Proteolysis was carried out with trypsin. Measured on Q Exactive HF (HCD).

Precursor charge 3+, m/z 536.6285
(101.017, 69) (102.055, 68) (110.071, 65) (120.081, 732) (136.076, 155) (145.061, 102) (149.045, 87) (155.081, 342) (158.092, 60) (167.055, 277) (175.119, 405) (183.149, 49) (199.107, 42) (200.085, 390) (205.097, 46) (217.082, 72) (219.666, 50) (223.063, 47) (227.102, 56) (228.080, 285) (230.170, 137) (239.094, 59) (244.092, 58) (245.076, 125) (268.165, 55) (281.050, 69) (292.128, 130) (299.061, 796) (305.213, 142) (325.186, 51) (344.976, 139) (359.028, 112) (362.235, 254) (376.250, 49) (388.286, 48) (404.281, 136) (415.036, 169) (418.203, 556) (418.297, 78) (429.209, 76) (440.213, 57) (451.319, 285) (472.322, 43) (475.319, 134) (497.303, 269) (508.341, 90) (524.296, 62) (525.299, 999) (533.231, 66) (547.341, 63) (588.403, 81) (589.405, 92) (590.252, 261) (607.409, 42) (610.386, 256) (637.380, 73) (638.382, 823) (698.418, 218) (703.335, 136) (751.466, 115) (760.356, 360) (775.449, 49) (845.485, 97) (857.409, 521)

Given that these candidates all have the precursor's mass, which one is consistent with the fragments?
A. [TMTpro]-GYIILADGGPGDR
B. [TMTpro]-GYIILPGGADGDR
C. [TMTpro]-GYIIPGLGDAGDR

C fits best. Matched fragment ions of the b and y series: 7 for A, 9 for B and 12 for C.

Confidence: 99%
Peak labels:
175.119: y1
418.203: y4
533.231: y5
590.252: y6
703.335: y7
760.356: y8
857.409: y9
429.209: y9^2+
362.235: b1
525.299: b2
638.382: b3
751.466: b4
158.092: y1-NH3
497.303: a2
610.386: a3
155.081: int. PG
244.092: int. GDA
268.165: int. IPG
325.186: int. PGLG
440.213: int. PGLGD
136.076: Y immonium
305.213: tag ion